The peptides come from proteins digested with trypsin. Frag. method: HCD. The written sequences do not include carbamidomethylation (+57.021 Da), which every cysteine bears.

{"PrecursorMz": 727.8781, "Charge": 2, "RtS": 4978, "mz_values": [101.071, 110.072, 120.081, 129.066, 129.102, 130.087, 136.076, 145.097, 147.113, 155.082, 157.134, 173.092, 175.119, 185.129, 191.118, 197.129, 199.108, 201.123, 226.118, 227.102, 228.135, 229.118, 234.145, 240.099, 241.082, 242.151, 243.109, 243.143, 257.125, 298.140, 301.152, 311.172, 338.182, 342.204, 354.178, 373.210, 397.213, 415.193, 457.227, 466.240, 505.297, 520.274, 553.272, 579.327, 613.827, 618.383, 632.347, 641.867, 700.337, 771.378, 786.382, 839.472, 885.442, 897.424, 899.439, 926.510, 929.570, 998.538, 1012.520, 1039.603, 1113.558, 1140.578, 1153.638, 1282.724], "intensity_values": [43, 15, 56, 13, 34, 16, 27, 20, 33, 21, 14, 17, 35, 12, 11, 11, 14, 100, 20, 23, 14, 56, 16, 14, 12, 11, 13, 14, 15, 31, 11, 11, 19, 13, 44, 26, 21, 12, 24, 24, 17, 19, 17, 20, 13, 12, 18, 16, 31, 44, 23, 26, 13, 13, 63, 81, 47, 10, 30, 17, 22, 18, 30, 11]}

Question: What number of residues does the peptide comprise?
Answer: 12 residues in total.

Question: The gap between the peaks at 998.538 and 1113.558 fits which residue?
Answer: The interval measures 115.020 and matches aspartate (D), residue mass 115.027.

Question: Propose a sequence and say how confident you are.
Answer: DILDLVHEFPEK
Confidence in the match: very high, 99%

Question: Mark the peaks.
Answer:
110.07  Imm-H
120.08  Imm-F
129.10  y(1)-H2O
130.09  y(1)-NH3
147.11  y(1)
201.12  a(2)
229.12  b(2)
342.20  b(3)
373.21  y(3)
457.23  b(4)
520.27  y(4)
613.83  y(10)^2+
786.38  y(6)
885.44  y(7)
998.54  y(8)
1113.56  y(9)
Further peaks fit a co-eluting peptide: TAQNLSIFLGSFR, 2+, precursor 727.39. Ions: b(2) 173.09, y(1) 175.12, b(3) 301.15, b(4) 415.19, y(4) 466.24, y(5) 579.33, y(7) 839.47, y(8) 926.51, y(10) 1153.64